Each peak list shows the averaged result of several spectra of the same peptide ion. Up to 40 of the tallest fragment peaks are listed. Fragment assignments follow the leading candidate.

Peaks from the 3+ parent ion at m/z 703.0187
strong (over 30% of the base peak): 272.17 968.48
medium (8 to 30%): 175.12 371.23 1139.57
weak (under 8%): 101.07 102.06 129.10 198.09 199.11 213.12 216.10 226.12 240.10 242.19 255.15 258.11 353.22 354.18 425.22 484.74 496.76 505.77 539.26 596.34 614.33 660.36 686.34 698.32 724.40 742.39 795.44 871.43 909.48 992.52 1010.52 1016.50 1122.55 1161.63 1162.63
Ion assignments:
ion	m/z
immonium Q	101.07
immonium E	102.06
y1	175.12
internal NT-H2O	198.09
internal NT	216.10
internal PQ	226.12
internal EQ-H2O	240.10
b2	242.19
y2-NH3	255.15
internal EQ	258.11
y2	272.17
b3-H2O	353.22
internal PQQ	354.18
b3	371.23
internal PQQA	425.22
y8^2+	484.74
b9-H2O^2+	496.76
b9^2+	505.77
internal PQQAN	539.26
b5	596.34
y5	614.33
b6	724.40
y6	742.39
b7	795.44
y7	871.43
b8	909.48
y8	968.48
b9-H2O	992.52
b9	1010.52
b10-NH3	1122.55
b10	1139.57
Rank 1: KLEPQQANTEPEQQVDPR (confidence 0.99)
Modifications: none; Cleavages seen: 13 of 17

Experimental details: The sample was sourced from Escherichia coli. Fragmented using HCD.